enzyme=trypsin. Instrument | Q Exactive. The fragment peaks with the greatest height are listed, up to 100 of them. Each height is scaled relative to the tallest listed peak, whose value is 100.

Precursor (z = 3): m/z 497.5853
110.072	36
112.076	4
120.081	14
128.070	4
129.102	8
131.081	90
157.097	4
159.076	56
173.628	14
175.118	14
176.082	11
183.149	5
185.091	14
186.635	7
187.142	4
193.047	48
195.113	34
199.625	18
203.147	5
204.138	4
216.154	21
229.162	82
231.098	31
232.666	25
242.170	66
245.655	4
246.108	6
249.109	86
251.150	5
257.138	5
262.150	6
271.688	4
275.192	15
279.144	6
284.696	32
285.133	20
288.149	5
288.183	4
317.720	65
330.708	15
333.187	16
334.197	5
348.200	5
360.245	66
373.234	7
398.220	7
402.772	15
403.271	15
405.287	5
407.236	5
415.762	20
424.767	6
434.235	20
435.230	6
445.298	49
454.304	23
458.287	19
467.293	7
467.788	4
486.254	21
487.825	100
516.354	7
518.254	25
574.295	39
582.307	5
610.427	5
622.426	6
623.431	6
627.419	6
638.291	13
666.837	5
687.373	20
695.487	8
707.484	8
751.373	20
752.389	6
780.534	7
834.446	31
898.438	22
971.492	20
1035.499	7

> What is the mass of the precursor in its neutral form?
Neutral mass = 3 × (m/z − 1.00728) = 1489.734 Da.

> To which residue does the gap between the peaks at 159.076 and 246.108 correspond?
Observed 87.032, residue mass 87.032, matched to serine (S).

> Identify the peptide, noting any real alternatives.
1. SASPIHFLGM(+15.99)TASR | 0.99

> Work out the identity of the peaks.
imm. H: 110.072
imm. F: 120.081
a2: 131.081
b2: 159.076
y1: 175.118
b3: 246.108
y2: 262.150
b6-H2O++: 288.149
y3: 333.187
int(PIH): 348.200
int(IHF): 398.220
y4: 434.235
y9-CH4SO++: 486.254
y9++: 518.254
y6-CH4SO: 574.295
y6: 638.291
y12++: 666.837
y7-CH4SO: 687.373
y7: 751.373
y8-CH4SO: 834.446
y8: 898.438
y9: 1035.499

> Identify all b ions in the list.
b2 and b3.

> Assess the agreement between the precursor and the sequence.
Expected m/z 497.5855; deviation -0.5 ppm.

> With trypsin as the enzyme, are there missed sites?
Missed cleavages: none.